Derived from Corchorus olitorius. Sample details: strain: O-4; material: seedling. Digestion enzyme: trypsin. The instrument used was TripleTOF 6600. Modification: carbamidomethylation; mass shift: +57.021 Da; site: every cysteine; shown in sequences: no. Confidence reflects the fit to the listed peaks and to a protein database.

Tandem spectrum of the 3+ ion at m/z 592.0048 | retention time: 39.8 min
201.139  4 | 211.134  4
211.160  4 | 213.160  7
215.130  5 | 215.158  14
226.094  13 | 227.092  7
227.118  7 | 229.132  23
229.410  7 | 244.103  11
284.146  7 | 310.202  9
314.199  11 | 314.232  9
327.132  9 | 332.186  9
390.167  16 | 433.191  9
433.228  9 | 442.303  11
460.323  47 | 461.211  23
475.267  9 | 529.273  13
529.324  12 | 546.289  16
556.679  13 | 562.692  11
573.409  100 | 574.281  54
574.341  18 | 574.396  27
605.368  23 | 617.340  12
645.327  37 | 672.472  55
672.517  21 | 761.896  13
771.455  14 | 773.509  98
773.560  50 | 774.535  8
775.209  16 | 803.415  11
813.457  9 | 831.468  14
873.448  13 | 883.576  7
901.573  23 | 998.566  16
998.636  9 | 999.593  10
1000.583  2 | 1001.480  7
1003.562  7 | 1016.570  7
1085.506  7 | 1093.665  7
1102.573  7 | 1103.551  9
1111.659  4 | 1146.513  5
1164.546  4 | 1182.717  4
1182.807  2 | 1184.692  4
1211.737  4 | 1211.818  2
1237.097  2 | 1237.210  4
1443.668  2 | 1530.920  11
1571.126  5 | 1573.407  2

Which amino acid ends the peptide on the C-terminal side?
Lysine [K].

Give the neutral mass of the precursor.
It is 1772.993 Da, since (m/z − 1.00728) × 3 gives that value.

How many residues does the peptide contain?
16 residues long.

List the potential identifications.
1) APEYLALDQTVITLVK (99%)

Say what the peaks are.
y4 at 460.323, y5 at 573.409, y6 at 672.472, y7 at 773.509, y8 at 901.573, y9 at 1016.570, b4 at 461.211, b5 at 574.281, b6 at 645.327, b8 at 873.448, b9 at 1001.480, b10 at 1102.573, y4-H2O at 442.303, y8-H2O at 883.576, y9-H2O at 998.566, y9-NH3 at 999.593, y10-H2O at 1111.659, y11-H2O at 1182.717, b10-NH3 at 1085.506, a5 at 546.289, a6 at 617.340, internal VI at 213.160, internal PEY at 390.167, y9-NH3 M+1 at 1000.583

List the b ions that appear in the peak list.
b4, b5, b6, b8, b9 and b10.

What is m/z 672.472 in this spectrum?
The peak at m/z 672.472 is y6: the last 6 residues (VITLVK), charge 1+.

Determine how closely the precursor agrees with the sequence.
Calculated m/z 592.0047 implies an error of +0.1 ppm.

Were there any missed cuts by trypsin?
No, none.